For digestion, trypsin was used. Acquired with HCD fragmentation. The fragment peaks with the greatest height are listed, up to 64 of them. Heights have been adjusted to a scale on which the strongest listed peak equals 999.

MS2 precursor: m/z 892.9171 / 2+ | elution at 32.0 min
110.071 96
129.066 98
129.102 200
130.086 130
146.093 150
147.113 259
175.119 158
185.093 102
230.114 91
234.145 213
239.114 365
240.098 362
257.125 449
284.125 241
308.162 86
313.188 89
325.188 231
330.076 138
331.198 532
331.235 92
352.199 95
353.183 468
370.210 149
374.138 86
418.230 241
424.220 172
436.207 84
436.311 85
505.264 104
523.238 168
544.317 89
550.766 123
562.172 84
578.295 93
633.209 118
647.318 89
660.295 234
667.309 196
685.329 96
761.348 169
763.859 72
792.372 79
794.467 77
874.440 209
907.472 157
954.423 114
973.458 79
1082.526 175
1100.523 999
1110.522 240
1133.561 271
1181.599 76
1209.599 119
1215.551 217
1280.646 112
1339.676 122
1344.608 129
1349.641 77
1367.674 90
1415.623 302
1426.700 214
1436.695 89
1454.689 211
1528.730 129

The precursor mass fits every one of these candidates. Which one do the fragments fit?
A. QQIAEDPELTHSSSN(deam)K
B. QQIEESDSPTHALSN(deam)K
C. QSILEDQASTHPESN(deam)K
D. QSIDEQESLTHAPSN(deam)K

A, QQIAEDPELTHSSSN(deam)K.

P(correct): 0.99
Annotation: 110.071 immonium H | 129.102 y1-H2O | 130.086 y1-NH3 | 147.113 y1 | 239.114 b2-H2O | 240.098 b2-NH3 | 257.125 b2 | 313.188 int(QIA) | 352.199 b3-H2O | 353.183 b3-NH3 | 370.210 b3 | 424.220 b4-NH3 | 436.207 y4 | 523.238 y5 | 550.766 y10++ | 578.295 int(PELTH) | 660.295 y6 | 667.309 b6-H2O | 761.348 y7 | 874.440 y8 | 1082.526 y10-H2O | 1100.523 y10 | 1215.551 y11 | 1344.608 y12 | 1349.641 b12 | 1415.623 y13 | 1528.730 y14